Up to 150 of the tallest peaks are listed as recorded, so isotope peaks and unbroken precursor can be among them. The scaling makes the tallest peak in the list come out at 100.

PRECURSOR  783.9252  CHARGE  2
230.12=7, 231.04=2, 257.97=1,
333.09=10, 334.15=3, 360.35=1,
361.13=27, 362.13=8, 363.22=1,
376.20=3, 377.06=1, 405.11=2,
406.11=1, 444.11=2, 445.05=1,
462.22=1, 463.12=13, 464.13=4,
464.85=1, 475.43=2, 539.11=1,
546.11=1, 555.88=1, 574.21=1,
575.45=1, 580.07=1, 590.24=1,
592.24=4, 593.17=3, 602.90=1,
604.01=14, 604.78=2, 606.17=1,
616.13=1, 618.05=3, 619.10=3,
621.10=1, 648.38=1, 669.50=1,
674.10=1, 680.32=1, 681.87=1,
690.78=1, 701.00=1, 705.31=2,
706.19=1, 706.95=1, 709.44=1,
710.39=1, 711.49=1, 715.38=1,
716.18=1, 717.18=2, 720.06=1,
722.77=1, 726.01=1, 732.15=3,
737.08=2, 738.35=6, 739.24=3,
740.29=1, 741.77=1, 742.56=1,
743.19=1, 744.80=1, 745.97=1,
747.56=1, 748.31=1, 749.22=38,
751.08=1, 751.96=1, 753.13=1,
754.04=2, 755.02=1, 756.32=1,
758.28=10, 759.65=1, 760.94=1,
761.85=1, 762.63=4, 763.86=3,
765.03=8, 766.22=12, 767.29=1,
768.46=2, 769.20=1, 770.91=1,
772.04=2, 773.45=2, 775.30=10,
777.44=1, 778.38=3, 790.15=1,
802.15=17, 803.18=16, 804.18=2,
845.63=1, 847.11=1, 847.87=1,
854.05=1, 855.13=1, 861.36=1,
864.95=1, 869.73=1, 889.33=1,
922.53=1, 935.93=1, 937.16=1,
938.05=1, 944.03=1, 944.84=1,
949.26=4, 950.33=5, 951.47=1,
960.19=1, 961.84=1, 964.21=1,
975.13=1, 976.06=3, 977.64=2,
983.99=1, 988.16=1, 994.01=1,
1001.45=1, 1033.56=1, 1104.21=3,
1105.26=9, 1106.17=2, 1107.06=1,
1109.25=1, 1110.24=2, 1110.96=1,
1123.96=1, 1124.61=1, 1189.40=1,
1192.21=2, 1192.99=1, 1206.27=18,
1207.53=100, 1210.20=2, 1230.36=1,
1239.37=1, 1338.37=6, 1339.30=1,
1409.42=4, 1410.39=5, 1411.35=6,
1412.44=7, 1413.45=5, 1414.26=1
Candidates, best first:
1. (+229.16)-MPC(+57.02)FPIESK(+229.16): 99%
PTMs: a TMT 6/10/11-plex tag on the N-terminus, carbamidomethylation on C3 and a TMT 6/10/11-plex tag on K9
Formula: C65[13C]8H117N13[15N]2O18S2
Mass error: +0.4 ppm
Explained intensity: 27%
Protein: Microtubule-associated protein 2 (Map2, P20357)
Protein positions: 757-765
Taxon: Mus musculus
Order not fixed by the main ion series: P2-C3
Explained peaks: 376.20 = y1, 463.12 = y2, 592.24 = y3, 705.31 = y4, 802.15 = y5, 949.26 = y6, 1206.27 = y8, 604.01 = y8^2, 361.13 = b1, 618.05 = b3, 765.03 = b4, 1104.21 = b7, 333.09 = a1, 362.13 = b1 M+1, 464.13 = y2 M+1, 706.19 = y4 M+1

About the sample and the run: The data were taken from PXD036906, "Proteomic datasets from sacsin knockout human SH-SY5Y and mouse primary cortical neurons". The sample was obtained from Mus musculus. Proteolysis was carried out with trypsin. The method of fragmentation was CID. Fragment tolerance: 0.5 m/z.